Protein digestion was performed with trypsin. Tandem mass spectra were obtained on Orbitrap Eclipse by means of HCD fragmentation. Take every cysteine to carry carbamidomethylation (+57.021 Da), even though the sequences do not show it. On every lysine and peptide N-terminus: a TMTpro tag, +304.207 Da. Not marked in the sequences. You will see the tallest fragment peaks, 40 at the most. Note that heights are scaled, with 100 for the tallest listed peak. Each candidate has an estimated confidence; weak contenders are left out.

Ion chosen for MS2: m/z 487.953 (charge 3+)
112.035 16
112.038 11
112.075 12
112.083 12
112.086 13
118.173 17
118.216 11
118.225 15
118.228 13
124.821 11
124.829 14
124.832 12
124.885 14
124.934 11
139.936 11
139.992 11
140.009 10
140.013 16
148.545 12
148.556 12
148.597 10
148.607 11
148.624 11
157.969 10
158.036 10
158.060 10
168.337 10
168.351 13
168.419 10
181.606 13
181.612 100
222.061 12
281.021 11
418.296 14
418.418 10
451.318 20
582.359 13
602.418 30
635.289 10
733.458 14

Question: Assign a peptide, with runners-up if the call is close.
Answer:
  LAIMM[Oxidation]MK: 95%

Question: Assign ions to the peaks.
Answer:
  418.296 b1
  451.318 y1
  582.359 y2
  602.418 b3
  733.458 b4